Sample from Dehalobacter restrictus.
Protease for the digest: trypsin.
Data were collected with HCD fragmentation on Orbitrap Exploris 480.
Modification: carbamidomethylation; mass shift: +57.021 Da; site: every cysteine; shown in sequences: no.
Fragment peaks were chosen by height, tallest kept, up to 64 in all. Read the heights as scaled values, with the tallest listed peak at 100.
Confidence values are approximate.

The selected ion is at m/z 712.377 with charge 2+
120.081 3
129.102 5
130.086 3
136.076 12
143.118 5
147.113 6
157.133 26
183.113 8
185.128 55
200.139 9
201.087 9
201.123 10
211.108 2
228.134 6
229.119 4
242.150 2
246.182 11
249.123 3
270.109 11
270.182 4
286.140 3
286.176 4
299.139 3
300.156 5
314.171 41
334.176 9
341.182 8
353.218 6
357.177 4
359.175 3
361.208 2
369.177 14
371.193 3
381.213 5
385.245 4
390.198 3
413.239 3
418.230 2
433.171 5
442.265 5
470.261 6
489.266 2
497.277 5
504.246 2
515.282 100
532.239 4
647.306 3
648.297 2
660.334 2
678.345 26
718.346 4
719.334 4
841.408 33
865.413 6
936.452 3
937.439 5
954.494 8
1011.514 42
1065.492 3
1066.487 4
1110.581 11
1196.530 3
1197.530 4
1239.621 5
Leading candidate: LAEVGIYYPGDVK - firm
PTMs: none; Formula: C67H102N14O20; Bonds covered: 11 of 12; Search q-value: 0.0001; Species: Dehalobacter restrictus; Neutral mass: 1422.739 Da; Stretches of unproven order: L1-A2
Ions assigned:
mz,ion
515.282,y5+
185.128,b2+
1011.514,y9+
314.171,b3+
841.408,y7+
678.345,y6+
157.133,a2+
369.177,internal-PGDV
136.076,Y immonium
1110.581,y10+
270.109,internal-PGD
246.182,y2+
201.123,internal-EV-CO
201.087,internal-AE
334.176,internal-GIY
954.494,y8+
470.261,b5+
147.113,y1+
433.171,internal-YPGD
1239.621,y11+
300.156,internal-AEV
129.102,y1-H2O+
442.265,a5+
286.176,a3+
357.177,internal-AEVG
270.182,internal-VGI
385.245,a4+
229.119,internal-EV
286.140,internal-EVG
413.239,b4+
130.086,y1-NH3+
418.230,y4+
361.208,y3+
660.334,y6-H2O+
211.108,internal-EV-H2O
Looks chimeric with: NLMEAFAGESQAR, 2+, precursor 712.34. Ions: b2+ 228.134, b3+ 359.175, y6+ 647.306, y7+ 718.346, y8+ 865.413, y9+ 936.452, y10+ 1065.492, y11+ 1196.530